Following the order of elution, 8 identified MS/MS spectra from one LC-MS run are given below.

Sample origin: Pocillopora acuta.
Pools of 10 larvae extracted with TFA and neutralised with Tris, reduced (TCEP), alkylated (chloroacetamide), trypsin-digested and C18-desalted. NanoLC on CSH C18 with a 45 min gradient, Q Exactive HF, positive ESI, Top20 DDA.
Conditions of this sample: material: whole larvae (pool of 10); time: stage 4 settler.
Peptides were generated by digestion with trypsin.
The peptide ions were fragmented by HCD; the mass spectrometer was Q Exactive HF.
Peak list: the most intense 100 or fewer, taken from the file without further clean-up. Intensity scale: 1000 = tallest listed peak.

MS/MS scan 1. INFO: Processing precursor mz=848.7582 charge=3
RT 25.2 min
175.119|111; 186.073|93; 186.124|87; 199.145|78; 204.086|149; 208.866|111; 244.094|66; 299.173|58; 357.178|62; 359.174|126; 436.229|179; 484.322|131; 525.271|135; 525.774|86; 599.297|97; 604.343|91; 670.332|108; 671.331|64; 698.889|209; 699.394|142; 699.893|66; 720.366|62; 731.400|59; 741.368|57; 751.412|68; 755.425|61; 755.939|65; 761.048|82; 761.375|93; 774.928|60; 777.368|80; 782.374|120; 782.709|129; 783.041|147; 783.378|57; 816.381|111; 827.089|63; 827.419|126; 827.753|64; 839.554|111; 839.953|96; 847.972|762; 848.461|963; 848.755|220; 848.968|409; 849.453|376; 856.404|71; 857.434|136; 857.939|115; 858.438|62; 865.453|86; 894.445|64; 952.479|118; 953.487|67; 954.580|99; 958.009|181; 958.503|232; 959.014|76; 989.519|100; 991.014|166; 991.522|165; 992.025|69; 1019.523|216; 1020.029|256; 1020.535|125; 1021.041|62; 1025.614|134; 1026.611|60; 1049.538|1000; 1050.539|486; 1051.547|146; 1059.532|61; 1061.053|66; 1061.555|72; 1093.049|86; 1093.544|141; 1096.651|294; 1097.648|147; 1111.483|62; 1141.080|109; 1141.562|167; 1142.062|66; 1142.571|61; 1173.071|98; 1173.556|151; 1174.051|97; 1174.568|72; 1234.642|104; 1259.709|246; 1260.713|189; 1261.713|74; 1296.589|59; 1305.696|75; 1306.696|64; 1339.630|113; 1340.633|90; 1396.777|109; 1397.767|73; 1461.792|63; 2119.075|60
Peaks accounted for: y1 +R at 175.119, y5 at 604.343, y6 +F at 751.412, y7 +N at 865.453, y8 +S at 952.479, y9 +P at 1049.538, y9 2+ at 525.271, y11 +GK at 1234.642, y12 +A at 1305.696, y14 +GV at 1461.792, y14 2+ at 731.400, y16 2+ +HD at 857.434, y19 2+ +PGL at 991.014, y20 2+ +G at 1019.523, y21 2+ +M[+15.9949] at 1093.049, y22 2+ +C[+57.0215] at 1173.071, y22 3+ at 782.374, b2 +VV at 199.145, b3 +C[+57.0215] at 359.174, y21-CH4SO 2+ at 1061.053, b12-CH4SO at 1174.568, prec-CH4SO 3+ at 827.089, y9 2+ isotope at 525.774, y22 3+ isotope at 782.709, y22 3+ 2nd isotope at 783.041, y22 3+ 3rd isotope at 783.378, prec-CH4SO 3+ isotope at 827.419, prec-CH4SO 3+ 2nd isotope at 827.753, y16 2+ isotope at 857.939, y16 2+ 2nd isotope at 858.438, y8 isotope at 953.487, y19 2+ isotope at 991.522, y19 2+ 2nd isotope at 992.025, y20 2+ isotope at 1020.029, y20 2+ 2nd isotope at 1020.535, y20 2+ 3rd isotope at 1021.041, y9 isotope at 1050.539, y9 2nd isotope at 1051.547, y21-CH4SO 2+ isotope at 1061.555, y21 2+ isotope at 1093.544, y12 isotope at 1306.696
What it could be:
* VVC[+57.0215]M[+15.9949]GPGLHDGVAGKPSNFTINTR with an M+1 precursor - 99%
Bond coverage: 14 of 23; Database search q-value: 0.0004

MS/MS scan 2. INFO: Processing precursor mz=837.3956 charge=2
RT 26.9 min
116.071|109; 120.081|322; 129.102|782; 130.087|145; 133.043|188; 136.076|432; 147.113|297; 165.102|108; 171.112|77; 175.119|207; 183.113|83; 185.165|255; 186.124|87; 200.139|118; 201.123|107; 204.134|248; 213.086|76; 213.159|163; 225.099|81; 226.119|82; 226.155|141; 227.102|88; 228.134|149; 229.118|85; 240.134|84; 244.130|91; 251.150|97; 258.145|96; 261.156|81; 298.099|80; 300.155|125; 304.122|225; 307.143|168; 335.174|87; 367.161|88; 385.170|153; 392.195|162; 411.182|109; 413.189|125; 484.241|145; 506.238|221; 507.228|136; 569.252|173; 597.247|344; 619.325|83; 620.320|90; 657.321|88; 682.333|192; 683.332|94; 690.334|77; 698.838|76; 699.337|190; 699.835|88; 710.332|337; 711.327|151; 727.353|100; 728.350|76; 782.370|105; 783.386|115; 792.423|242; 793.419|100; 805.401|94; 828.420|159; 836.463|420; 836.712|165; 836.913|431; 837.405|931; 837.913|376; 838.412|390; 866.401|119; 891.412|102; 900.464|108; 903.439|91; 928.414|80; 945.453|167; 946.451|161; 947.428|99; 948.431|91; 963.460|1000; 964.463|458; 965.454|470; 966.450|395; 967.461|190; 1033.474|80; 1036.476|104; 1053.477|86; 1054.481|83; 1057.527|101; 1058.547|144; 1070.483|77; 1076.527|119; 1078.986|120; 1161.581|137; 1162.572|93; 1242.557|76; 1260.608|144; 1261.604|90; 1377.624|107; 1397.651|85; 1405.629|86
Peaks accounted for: y1 +K at 147.113, y2 +G at 204.134, y3 +M at 335.174, y4 +G at 392.195, y5 +N at 506.238, y6 +I at 619.325, y8 +YY at 945.453, y9 +I at 1058.547, y11 +SN[+0.9840] at 1260.608, y12 +H at 1397.651, y12 2+ at 699.337, b3 +FQH at 413.189, b7 at 891.412, y1-H2O at 129.102, y1-NH3 at 130.087, y2-H2O at 186.124, y8-NH3 at 928.414, y12-H2O 2+ at 690.334, b5-H2O at 597.247, b6-H2O at 710.332, imm F at 120.081, imm Y at 136.076, y12 2+ isotope at 699.835, y8 isotope at 946.451, y11 isotope at 1261.604
What it could be:
* FQHSN[+0.9840]IYYINGMGK with an M+1 precursor - 85%
* FQHSNIYYIN[+0.9840]GMGK with an M+1 precursor - 5%
Bond coverage: 11 of 13

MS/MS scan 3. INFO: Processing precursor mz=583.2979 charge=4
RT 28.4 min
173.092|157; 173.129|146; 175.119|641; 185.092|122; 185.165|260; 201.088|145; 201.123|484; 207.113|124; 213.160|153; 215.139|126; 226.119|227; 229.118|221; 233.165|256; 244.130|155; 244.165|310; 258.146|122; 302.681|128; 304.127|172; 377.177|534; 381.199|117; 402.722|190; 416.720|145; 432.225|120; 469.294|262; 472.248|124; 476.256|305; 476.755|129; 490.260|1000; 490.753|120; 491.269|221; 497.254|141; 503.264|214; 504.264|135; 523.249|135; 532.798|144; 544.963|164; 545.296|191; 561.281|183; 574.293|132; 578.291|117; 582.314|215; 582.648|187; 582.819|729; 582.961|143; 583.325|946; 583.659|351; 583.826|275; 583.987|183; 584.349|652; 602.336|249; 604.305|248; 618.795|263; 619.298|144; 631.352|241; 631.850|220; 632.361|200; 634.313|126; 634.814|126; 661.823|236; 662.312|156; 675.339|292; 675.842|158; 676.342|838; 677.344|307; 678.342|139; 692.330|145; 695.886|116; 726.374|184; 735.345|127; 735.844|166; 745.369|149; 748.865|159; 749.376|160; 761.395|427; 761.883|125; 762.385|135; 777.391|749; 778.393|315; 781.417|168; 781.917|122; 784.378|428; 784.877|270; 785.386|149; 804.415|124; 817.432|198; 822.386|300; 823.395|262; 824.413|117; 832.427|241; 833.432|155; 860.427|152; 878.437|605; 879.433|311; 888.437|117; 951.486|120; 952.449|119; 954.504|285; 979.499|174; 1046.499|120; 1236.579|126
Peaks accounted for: y1 +R at 175.119, y3 +SD at 377.177, y4 +I at 490.260, y5 +W at 676.342, y6 +T at 777.391, y7 +T at 878.437, y9 2+ +DK at 561.281, y10 +D at 1236.579, y10 2+ at 618.795, y11 2+ +I at 675.339, y12 2+ +F at 748.865, y13 2+ +A at 784.378, y17 3+ at 692.330, b4 at 469.294, b6 +YE at 761.395, b6 2+ at 381.199, b7 +A at 832.427, b7 2+ at 416.720, b8 +F at 979.499, b10 2+ +ID at 604.305, b11 2+ +D at 661.823, y4-H2O at 472.248, y7-H2O at 860.427, prec-H2O 4+ at 578.291, int. EA-CO at 173.092, int. IS-CO at 173.129, int. PS at 185.092, int. EA at 201.088, int. IS at 201.123, int. ID at 229.118, int. DK at 244.130, y10 2+ isotope at 619.298, y11 2+ isotope at 675.842, y5 isotope at 677.344, y5 2nd isotope at 678.342, y6 isotope at 778.393, y13 2+ isotope at 784.877, b7 isotope at 833.432, y7 isotope at 879.433
What it could be:
* RPSKYEAFIDDKTTWISDR with an M+2 precursor - 99%
Bond coverage: 14 of 18; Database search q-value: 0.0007

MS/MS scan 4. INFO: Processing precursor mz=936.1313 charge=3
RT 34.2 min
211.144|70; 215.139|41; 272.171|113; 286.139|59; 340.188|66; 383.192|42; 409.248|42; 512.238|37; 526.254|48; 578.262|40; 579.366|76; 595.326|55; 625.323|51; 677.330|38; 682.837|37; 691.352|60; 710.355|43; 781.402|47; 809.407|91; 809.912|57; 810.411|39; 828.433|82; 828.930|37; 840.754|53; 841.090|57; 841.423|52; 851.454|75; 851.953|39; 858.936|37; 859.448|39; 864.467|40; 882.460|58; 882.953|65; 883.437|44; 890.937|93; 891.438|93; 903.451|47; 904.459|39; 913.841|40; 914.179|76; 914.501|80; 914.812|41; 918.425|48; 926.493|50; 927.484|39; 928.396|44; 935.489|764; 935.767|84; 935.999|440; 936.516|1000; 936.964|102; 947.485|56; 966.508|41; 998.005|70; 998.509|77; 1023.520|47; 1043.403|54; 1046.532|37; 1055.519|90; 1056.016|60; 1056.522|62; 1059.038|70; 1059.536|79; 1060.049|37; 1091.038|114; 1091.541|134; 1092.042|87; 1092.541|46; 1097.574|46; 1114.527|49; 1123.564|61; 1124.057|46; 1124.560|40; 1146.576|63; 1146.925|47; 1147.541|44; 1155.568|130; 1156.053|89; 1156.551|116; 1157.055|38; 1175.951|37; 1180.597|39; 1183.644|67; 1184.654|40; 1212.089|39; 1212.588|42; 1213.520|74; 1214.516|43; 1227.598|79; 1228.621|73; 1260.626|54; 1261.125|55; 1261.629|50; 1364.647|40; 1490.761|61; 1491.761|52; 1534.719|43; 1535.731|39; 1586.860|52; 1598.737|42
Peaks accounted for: y4 at 579.366, y10 at 1227.598, y11 +H at 1364.647, y11 2+ at 682.837, y14 2+ +GPV at 809.407, y15 2+ +Y at 890.937, y16 2+ +L at 947.485, y17 2+ +T at 998.005, y18 2+ +D at 1055.519, y19 2+ +A at 1091.038, y20 2+ +E at 1155.568, y21 2+ +L at 1212.089, y22 2+ +P at 1260.626, y22 3+ at 840.754, b3 +IGD at 286.139, b4 +P at 383.192, b6 +LE at 625.323, y15-CH4SO 2+ at 858.936, y18-CH4SO 2+ at 1023.520, y19-CH4SO 2+ at 1059.038, y20-CH4SO 2+ at 1123.564, y22-CH4SO 2+ at 1228.621, int. PLE at 340.188, int. PLEAD at 526.254, y14 2+ isotope at 809.912, y14 2+ 2nd isotope at 810.411, y22 3+ isotope at 841.090, y22 3+ 2nd isotope at 841.423, y15 2+ isotope at 891.438, y17 2+ isotope at 998.509, y18 2+ isotope at 1056.016, y18 2+ 2nd isotope at 1056.522, y19-CH4SO 2+ isotope at 1059.536, y19 2+ isotope at 1091.541, y19 2+ 2nd isotope at 1092.042, y19 2+ 3rd isotope at 1092.541, y20-CH4SO 2+ isotope at 1124.057, y20-CH4SO 2+ 2nd isotope at 1124.560, y21 2+ isotope at 1212.588, y22 2+ isotope at 1261.125, y22 2+ 2nd isotope at 1261.629
What it could be:
* IGDPLEADTLYGPVHSEM[+15.9949]AVDIYKR with an M+1 precursor - 99%
Bond coverage: 12 of 24; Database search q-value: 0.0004

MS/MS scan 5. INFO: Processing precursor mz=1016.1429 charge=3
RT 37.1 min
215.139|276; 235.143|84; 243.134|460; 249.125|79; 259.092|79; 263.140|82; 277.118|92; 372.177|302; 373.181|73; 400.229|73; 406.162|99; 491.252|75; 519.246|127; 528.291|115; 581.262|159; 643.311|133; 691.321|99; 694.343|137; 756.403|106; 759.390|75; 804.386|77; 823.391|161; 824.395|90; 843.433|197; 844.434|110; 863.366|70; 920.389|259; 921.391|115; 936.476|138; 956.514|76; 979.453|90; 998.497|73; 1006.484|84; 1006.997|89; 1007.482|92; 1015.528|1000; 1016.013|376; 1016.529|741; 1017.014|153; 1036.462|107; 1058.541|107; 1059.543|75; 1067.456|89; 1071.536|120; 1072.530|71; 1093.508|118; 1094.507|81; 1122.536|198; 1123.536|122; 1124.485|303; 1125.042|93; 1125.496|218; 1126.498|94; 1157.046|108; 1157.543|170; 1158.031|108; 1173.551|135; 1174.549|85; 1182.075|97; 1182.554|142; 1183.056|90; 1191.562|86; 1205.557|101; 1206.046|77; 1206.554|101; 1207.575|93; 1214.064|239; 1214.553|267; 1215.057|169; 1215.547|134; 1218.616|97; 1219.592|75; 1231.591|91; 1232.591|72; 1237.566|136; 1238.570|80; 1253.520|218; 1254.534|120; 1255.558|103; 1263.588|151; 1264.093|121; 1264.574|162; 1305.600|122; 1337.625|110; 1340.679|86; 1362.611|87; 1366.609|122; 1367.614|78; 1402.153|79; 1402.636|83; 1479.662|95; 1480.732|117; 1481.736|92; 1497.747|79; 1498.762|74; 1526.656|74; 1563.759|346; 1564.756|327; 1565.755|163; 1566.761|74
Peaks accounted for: y5 at 581.262, y6 +L at 694.343, y7 +E at 823.391, y8 +I at 936.476, y10 +GE at 1122.536, y11 +D at 1237.566, y13 +NQ at 1479.662, y14 2+ +K at 804.386, y18 2+ at 1036.462, y21 2+ +GAL at 1157.046, y22 2+ +N at 1214.064, y23 2+ +V at 1263.588, b2 +IE at 243.134, b3 +E at 372.177, b4 +F at 519.246, y7-CH4SO at 759.390, y10-CH4SO at 1058.541, y21-CH4SO 2+ at 1125.042, y22-NH3 2+ at 1205.557, y23-CH4SO 2+ at 1231.591, b11-H2O at 1157.543, b12-NH3 at 1305.600, a2 at 215.139, a4 at 491.252, int. EEF at 406.162, b3 isotope at 373.181, y7 isotope at 824.395, y10-CH4SO isotope at 1059.543, y10 isotope at 1123.536, y11 isotope at 1238.570, y23 2+ isotope at 1264.093
What it could be:
* IEEFVNGALDSFDKNQDGEIELSEM[+15.9949]AK with an M+2 precursor - 99%
Bond coverage: 14 of 26; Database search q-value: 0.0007

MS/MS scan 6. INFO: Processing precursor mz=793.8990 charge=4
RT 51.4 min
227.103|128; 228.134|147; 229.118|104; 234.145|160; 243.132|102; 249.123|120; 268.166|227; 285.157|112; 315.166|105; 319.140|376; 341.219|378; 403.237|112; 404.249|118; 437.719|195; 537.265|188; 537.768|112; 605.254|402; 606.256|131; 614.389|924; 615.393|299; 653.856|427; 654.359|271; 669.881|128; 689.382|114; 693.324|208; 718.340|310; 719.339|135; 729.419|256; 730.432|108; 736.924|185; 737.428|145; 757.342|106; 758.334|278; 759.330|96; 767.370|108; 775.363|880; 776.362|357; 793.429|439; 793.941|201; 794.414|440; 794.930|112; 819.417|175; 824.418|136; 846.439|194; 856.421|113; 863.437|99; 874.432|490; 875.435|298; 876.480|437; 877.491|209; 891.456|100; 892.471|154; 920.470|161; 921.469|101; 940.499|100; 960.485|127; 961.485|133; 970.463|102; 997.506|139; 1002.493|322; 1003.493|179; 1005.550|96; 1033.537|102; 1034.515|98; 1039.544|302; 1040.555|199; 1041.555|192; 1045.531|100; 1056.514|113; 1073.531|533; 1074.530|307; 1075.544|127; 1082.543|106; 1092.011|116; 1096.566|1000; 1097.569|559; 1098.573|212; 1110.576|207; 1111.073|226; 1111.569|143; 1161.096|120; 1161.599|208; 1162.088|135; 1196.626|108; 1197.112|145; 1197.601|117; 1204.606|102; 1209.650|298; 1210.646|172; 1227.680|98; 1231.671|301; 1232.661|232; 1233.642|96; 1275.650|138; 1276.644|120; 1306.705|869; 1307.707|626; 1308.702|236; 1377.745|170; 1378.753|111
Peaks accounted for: y3 +PPK at 341.219, y11 at 1227.680, y17 2+ at 961.485, y21 2+ at 1110.576, y22 2+ +T at 1161.096, y23 2+ +A at 1196.626, y25 2+ +SA at 1275.650, b3 +NGF at 319.140, y11-H2O at 1209.650, y20-NH3 2+ at 1073.531, y21 2+ isotope at 1111.073, y21 2+ 2nd isotope at 1111.569, y22 2+ isotope at 1161.599, y11-H2O isotope at 1210.646
What it could be:
* NGFFGVSAATGGLADDHDVLSFITHSLTPPK with an M+1 precursor - 90%
Bond coverage: 8 of 30; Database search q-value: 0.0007

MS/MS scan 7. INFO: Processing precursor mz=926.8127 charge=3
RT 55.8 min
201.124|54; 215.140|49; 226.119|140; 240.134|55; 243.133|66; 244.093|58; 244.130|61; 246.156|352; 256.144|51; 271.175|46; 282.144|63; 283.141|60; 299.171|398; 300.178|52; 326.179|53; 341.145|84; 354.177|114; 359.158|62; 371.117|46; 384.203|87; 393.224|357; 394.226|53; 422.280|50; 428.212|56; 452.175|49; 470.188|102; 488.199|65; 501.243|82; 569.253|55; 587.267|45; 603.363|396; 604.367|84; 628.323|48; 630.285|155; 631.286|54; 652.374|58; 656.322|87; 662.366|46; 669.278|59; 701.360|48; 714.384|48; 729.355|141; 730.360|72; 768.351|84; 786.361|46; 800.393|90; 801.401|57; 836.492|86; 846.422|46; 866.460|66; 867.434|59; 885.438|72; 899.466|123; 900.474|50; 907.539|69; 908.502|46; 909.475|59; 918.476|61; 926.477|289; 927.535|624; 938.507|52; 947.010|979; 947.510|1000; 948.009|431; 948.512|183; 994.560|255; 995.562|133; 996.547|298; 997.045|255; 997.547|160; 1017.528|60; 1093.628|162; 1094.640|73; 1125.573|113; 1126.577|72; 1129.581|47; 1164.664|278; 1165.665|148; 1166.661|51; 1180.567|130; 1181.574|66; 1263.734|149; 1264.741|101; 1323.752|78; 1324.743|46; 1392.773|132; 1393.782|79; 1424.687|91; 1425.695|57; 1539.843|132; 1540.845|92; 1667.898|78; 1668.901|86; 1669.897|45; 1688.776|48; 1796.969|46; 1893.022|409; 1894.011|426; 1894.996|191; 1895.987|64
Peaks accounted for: y3 +FKK at 422.280, y5 +TE at 652.374, y7 +AL at 836.492, y8 +A at 907.539, y9 +S at 994.560, y10 +V at 1093.628, y11 +A at 1164.664, y12 +V at 1263.734, y13 +E at 1392.773, y14 +F at 1539.843, y16 +GA at 1667.898, y19 +PGA at 1893.022, y19 2+ at 947.010, y20 2+ +V at 996.547, b3 +NAI at 299.171, b4 +E at 428.212, b8 at 786.361, b9 +V at 885.438, y19-NH3 2+ at 938.507, b3-NH3 at 282.144, b7-H2O at 669.278, b8-H2O at 768.351, b9-H2O at 867.434, a3 at 271.175, int. LT at 215.140, int. PGA at 226.119, int. IE at 243.133, int. GSV at 244.130, int. PGAG at 283.141, int. PGAGA at 354.177, int. DGSV at 359.158, int. PGAGAF at 501.243, b3 isotope at 300.178, y19 2+ isotope at 947.510, y19 2+ 2nd isotope at 948.009, y19 2+ 3rd isotope at 948.512, y9 isotope at 995.562, y20 2+ isotope at 997.045, y20 2+ 2nd isotope at 997.547, y10 isotope at 1094.640, y11 isotope at 1165.665, y11 2nd isotope at 1166.661, y12 isotope at 1264.741, y13 isotope at 1393.782, y14 isotope at 1540.845, y16 isotope at 1668.901, y16 2nd isotope at 1669.897, y19 isotope at 1894.011
What it could be:
* NAIEDGSVVPGAGAFEVAVSAALTEFKK with an M+1 precursor - 99%
Bond coverage: 15 of 27; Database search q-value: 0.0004

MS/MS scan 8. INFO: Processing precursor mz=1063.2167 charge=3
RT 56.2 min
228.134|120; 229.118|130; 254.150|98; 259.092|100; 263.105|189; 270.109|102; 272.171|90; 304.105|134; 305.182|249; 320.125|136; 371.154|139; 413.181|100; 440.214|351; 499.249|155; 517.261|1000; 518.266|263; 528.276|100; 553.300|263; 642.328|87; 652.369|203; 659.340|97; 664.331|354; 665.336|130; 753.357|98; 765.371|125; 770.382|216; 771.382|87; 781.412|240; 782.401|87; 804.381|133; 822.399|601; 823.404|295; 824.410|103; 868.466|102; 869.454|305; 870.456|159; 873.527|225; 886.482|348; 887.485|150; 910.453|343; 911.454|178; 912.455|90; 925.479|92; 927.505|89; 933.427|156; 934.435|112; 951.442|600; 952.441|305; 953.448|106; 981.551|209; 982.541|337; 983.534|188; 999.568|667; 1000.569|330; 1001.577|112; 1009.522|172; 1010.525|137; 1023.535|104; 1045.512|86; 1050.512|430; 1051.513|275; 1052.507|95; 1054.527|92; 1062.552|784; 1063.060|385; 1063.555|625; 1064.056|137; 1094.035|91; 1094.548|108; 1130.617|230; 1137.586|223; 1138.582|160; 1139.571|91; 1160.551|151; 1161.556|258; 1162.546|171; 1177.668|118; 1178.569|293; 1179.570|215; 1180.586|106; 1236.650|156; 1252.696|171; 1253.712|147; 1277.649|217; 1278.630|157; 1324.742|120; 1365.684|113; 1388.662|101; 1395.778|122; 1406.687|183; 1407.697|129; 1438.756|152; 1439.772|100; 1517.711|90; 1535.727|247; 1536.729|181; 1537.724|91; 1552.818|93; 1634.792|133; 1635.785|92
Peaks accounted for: y3 +GTK at 305.182, y5 +PD at 517.261, y6 +F at 664.331, y7 +T at 765.371, y8 +G at 822.399, y9 +E at 951.442, y10 +V at 1050.512, y11 +Q at 1178.569, y12 +V at 1277.649, y13 +E at 1406.687, y14 +E at 1535.727, y15 +V at 1634.792, y20 2+ at 1045.512, y21 2+ +P at 1094.035, b6 at 659.340, b8 +QV at 886.482, b9 +L at 999.568, b12 +PGV at 1252.696, b14 +GE at 1438.756, y5-H2O at 499.249, y8-H2O at 804.381, y9-H2O at 933.427, y11-H2O at 1160.551, y11-NH3 at 1161.556, y13-H2O at 1388.662, y14-H2O at 1517.711, b5-NH3 at 528.276, b6-NH3 at 642.328, b7-NH3 at 770.382, b8-H2O at 868.466, b8-NH3 at 869.454, b9-H2O at 981.551, b9-NH3 at 982.541, prec 3+ at 1062.552, int. QV at 228.134, int. VE at 229.118, int. PGV at 254.150, int. EE at 259.092, int. PDG at 270.109, int. PDGT at 371.154, int. PGVGE at 440.214, int. PGVGEL at 553.300, y5 isotope at 518.266, y6 isotope at 665.336, b7-NH3 isotope at 771.382, y8 isotope at 823.404, y8 2nd isotope at 824.410, b8-NH3 isotope at 870.456, b8 isotope at 887.485, y9-H2O isotope at 934.435, y9 isotope at 952.441, y9 2nd isotope at 953.448, b9 isotope at 1000.569, b9 2nd isotope at 1001.577, y10 isotope at 1051.513, y10 2nd isotope at 1052.507, y11 isotope at 1179.570, y13 isotope at 1407.697, b14 isotope at 1439.772, y14 isotope at 1536.729, y14 2nd isotope at 1537.724, y15 isotope at 1635.785
What it could be:
* QFLGVNQVLPGVGELVEEVQVEGTFPDGTK with an M+2 precursor - 99%
Bond coverage: 18 of 29; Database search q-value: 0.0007